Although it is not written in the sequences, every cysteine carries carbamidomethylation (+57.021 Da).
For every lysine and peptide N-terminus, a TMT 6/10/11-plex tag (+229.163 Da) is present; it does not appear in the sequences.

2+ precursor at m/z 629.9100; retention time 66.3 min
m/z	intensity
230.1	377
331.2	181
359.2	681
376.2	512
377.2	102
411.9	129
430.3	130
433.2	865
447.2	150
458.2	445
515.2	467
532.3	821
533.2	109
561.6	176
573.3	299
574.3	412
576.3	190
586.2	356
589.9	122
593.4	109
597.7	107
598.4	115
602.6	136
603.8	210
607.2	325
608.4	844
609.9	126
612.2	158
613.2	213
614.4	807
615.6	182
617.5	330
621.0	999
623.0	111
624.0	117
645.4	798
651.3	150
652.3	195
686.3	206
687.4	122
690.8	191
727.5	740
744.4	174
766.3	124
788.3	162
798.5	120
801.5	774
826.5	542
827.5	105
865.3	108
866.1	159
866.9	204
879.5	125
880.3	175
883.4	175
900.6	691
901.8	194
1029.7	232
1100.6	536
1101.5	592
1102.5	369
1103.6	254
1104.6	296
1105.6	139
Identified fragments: 376.2 is y1 +K, 433.2 is y2 +G, 532.3 is y3 +V, 645.4 is y4 +L, 744.4 is y5 +V, 801.5 is y6 +G, 900.6 is y7 +V, 359.2 is b1 +E, 458.2 is b2 +V, 515.2 is b3 +G, 614.4 is b4 +V, 727.5 is b5 +L, 826.5 is b6 +V, 883.4 is b7 +G, 331.2 is a1, 430.3 is a2, 621.0 is p-H2O^2+, 377.2 is y1 isotope, 533.2 is y3 isotope, 827.5 is b6 isotope, 901.8 is y7 isotope
Peptide: EVGVLVGK (99%)
Modified residues: only the fixed ones; Formula: C52[13C]8H105N11[15N]2O15; Calculated mass: 1257.8062 Da; Error: -0.6 ppm; Bonds covered: 7 of 7; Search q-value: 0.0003; Precursor neutral mass: 1257.805 Da; Termini: one end was not made by the enzyme; Residues whose order the peaks leave open: none

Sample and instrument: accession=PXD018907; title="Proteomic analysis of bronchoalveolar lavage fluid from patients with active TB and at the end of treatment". The analysed material came from Homo sapiens. Protein cleavage by trypsin. Fragmentation was carried out by CID, with Orbitrap Fusion Lumos as the instrument. The fragment scans are low resolution (about ±0.5 m/z).